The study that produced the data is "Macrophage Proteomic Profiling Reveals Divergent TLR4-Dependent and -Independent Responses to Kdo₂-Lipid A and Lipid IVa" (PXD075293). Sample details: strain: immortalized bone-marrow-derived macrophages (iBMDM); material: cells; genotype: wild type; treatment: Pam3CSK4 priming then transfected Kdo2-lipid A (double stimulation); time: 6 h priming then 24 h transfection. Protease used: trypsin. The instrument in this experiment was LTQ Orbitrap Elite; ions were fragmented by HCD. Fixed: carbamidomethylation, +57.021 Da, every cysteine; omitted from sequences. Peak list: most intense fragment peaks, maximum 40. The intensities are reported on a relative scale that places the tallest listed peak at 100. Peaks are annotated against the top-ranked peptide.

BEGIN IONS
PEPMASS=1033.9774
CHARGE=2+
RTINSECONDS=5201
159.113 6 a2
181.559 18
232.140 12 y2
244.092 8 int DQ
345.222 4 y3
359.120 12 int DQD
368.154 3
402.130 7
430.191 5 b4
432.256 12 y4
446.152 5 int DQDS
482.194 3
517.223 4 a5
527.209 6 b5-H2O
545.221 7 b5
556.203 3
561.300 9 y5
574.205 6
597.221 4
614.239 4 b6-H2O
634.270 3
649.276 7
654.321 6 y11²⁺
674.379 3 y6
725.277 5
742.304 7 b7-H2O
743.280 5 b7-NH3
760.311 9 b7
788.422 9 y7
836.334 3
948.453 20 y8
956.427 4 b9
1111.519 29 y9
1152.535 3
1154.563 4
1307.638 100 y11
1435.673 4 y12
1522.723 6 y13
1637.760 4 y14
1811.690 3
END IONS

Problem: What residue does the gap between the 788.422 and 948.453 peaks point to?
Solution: A difference of 160.031 is observed; it matches cysteine (C) with carbamidomethylation, residue mass 160.031.

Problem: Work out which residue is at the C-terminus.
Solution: It is arginine (R).

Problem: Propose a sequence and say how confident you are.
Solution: SVDQDSQPVYCNLESLGR
P(correct): 0.99

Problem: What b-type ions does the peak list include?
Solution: b4, b5, b7 and b9.

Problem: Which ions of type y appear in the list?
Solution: y2, y3, y4, y5, y6, y7, y8, y9, y11, y12, y13 and y14.

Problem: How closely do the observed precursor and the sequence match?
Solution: Against the calculated m/z of 1033.9760, the error is +1.3 ppm.

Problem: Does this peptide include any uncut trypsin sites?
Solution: Missed sites: 0.